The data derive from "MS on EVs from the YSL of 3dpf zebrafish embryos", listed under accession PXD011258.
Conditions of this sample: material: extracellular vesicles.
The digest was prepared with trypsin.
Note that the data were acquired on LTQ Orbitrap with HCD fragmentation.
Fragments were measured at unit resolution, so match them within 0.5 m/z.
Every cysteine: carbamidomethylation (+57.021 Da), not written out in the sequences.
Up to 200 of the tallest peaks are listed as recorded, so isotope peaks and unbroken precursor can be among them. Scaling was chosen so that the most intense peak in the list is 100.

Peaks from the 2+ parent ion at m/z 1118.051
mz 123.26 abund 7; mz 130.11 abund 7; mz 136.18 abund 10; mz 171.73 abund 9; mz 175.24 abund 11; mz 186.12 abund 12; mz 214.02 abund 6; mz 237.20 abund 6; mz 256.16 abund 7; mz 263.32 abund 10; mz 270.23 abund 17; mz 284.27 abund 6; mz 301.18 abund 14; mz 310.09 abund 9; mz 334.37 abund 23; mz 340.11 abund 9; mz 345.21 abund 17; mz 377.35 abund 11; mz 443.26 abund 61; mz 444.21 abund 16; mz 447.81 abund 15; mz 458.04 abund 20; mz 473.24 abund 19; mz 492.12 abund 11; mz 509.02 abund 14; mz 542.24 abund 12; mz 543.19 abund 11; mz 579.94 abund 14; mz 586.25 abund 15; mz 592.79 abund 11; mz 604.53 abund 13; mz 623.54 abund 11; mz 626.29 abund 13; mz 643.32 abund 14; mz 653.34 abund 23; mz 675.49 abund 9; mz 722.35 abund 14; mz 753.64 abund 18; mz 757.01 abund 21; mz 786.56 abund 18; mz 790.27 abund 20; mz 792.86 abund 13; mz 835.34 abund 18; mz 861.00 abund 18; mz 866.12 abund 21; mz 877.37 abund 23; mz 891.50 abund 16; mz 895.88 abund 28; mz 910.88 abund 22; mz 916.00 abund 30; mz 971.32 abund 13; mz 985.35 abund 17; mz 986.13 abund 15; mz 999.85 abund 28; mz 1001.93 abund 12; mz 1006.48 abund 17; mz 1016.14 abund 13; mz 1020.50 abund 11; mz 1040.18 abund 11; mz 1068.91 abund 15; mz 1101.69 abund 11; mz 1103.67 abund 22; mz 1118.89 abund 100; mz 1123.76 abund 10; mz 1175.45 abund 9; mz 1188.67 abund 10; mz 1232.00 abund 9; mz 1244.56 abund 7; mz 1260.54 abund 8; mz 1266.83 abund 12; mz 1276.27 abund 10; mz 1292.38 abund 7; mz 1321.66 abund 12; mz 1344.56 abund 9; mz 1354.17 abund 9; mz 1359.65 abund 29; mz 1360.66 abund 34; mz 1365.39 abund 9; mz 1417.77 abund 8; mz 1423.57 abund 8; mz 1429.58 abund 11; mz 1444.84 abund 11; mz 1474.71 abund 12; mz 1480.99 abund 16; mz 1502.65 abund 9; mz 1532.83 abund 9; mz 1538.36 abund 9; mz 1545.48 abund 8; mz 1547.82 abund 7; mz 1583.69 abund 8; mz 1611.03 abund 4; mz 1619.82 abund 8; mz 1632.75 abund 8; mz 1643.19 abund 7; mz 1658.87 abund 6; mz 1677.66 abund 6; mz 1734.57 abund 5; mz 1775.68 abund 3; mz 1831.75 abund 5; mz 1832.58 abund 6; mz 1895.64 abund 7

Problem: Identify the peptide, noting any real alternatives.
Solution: IGYAPTTGDPIEEFTTVPGNR (confidence 99%)

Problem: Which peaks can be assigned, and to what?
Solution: 136.18: immonium Y | 175.24: y1 | 334.37: b3 | 377.35: a4 | 443.26: y4 | 444.21: y4 13C | 542.24: y5 | 626.29: y6-NH3 | 643.32: y6 | 891.50: y8 | 916.00: y17++ | 1020.50: y9 | 1244.56: y11-H2O | 1344.56: b13 | 1359.65: y12 | 1474.71: y13 | 1632.75: y15 | 1775.68: b17-NH3

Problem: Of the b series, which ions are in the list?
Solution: b3 and b13.